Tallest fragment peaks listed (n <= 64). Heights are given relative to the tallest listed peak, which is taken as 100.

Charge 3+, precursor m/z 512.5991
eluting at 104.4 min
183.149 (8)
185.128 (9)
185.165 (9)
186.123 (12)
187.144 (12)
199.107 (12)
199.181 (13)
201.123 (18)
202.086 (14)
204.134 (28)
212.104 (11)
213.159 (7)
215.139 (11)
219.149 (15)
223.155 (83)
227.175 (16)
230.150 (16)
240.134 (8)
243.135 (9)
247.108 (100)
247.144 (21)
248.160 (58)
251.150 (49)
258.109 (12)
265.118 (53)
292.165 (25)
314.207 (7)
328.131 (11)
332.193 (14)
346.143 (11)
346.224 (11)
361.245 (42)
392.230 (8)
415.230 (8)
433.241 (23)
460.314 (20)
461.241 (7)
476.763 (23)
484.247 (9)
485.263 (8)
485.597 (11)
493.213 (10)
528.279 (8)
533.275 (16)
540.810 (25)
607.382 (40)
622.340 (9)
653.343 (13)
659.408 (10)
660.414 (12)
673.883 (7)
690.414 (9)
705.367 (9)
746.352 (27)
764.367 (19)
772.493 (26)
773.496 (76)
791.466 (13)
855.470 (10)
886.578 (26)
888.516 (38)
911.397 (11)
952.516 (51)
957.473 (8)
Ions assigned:
230.150	y2-H2O
248.160	y2
265.118	a2
314.207	internal VLT
328.131	internal PTM[+15.9949]-H2O
346.143	internal PTM[+15.9949]
361.245	y3
415.230	y10 3+
460.314	y4
476.763	y8 2+
493.213	internal PTM[+15.9949]F
540.810	y9 2+
607.382	y5
622.340	y10 2+
690.414	y6-CH4SO
705.367	internal PTM[+15.9949]FVL
764.367	b6-H2O
791.466	y7-CH4SO
855.470	y7
888.516	y8-CH4SO
911.397	b7-H2O
952.516	y8
Best hit: EYYKPTM[+15.9949]FVLTK
Assignment confidence: 0.99
Next best: none
Molecular formula: C73H110N14O20S
Calculated monoisotopic mass: 1534.7742 Da
Explained intensity: 38%
Order taken from the database: E1-Y2, T6-M7, T11-K12

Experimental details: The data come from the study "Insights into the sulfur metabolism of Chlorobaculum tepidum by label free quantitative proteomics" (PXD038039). The sample was obtained from Chlorobaculum tepidum TLS. Digestion was done with trypsin. Tandem mass spectra were obtained by HCD.